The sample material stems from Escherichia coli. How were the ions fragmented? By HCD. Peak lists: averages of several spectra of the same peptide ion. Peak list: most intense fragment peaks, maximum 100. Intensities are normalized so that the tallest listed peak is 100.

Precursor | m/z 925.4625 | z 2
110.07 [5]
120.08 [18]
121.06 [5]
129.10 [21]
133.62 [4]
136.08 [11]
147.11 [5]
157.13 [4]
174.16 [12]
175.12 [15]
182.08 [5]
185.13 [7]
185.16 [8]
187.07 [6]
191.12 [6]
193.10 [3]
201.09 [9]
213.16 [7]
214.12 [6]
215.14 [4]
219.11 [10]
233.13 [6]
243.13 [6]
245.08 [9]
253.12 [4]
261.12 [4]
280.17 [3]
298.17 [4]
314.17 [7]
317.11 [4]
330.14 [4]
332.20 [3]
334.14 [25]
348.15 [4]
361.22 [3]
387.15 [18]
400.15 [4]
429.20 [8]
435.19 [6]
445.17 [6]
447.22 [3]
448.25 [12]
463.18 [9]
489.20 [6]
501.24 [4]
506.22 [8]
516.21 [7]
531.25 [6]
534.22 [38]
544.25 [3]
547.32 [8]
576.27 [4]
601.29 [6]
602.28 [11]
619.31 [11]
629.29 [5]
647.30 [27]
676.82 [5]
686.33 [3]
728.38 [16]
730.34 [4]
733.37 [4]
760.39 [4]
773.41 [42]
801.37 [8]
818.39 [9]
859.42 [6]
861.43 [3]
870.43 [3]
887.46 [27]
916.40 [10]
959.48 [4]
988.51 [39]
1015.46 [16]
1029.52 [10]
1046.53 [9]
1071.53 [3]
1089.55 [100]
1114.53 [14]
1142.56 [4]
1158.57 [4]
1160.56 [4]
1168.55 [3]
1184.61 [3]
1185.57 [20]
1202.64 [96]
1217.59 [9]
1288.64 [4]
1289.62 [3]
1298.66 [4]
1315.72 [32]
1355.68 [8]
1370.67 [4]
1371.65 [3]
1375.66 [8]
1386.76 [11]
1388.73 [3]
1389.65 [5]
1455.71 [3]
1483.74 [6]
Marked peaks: 175.12 = y1 +R; 361.22 = y3 +SV; 448.25 = y4 +S; 547.32 = y5 +V; 773.41 = y7 +PE; 219.11 = b2 +FA; 334.14 = b3 +D; 463.18 = b4 +E; 534.22 = b5 +A; 647.30 = b6 +I; 760.39 = b7 +I; 861.43 = b8 +T; 870.43 = y8-H2O; 445.17 = b4-H2O; 516.21 = b5-H2O; 191.12 = a2; 435.19 = a4; 506.22 = a5; 619.31 = a6; 314.17 = int(EAI); 387.15 = int(ADEA); 429.20 = int(DEAI); 120.08 = immonium F
Suggested sequence: FADEAIITTN[Deamidated]PEVSSVR
Est. probability: 0.99
Chemical formula: C80H128N20O30
Monoisotopic mass: 1848.9105 Da
Bonds covered: 12 of 16
Source protein: Septum site-determining protein MinD (minD, P0AEZ3)
Residues: 135-151
Protein's organism: Escherichia coli